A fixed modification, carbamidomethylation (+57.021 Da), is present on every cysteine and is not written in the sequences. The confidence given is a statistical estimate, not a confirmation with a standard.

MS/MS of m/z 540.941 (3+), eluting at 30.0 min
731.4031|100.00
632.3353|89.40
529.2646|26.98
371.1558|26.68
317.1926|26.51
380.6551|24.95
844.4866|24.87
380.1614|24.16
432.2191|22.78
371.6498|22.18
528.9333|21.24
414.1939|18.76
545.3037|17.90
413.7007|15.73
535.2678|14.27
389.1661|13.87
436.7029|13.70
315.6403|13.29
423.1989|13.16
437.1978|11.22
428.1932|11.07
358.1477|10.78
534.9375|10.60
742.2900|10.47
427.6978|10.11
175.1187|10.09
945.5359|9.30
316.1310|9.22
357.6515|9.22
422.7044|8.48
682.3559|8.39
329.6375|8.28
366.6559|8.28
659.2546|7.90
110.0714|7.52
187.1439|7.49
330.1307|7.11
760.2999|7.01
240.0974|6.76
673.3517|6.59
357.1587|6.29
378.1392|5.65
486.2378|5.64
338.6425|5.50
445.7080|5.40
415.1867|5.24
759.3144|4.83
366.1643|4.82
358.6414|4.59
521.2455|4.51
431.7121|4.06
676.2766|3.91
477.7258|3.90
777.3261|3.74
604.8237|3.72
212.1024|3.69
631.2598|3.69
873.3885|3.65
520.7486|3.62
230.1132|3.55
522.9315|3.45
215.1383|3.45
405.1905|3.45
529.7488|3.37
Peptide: QEHSGHTIVSLDAAR
Reliability: almost certain
PTMs: none; Chemical formula: C67H109N23O24; Backbone bonds with an ion: 9 of 14; Protein match: Tripartite motif-containing protein 16 (TRIM16, O95361); Position in protein: 155-169; Protein's organism: Homo sapiens; Precursor neutral mass: 1619.801 Da
Labelled peaks: imm H 110.0714; y1 175.1187; TI-CO internal 187.1439; TI internal 215.1383; a2 230.1132; b2-H2O 240.0974; y3 317.1926; b6-H2O^2+ 329.6375; b6-NH3^2+ 330.1307; b6^2+ 338.6425; b3-NH3 378.1392; b7-H2O^2+ 380.1614; b7-NH3^2+ 380.6551; b7^2+ 389.1661; y4 432.2191; b8-H2O^2+ 436.7029; b8-NH3^2+ 437.1978; b8^2+ 445.7080; b9-H2O^2+ 486.2378; b10-H2O^2+ 529.7488; p-H2O^3+ 534.9375; p-NH3^3+ 535.2678; y5 545.3037; y12-H2O^2+ 604.8237; y6 632.3353; b6-NH3 659.2546; y13-H2O^2+ 673.3517; b6 676.2766; y13^2+ 682.3559; y7 731.4031; b7-H2O 759.3144; b7-NH3 760.2999; b7 777.3261; y8 844.4866; b8-NH3 873.3885; y9 945.5359

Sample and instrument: Species sampled: Homo sapiens. Precursor fragmentation: HCD.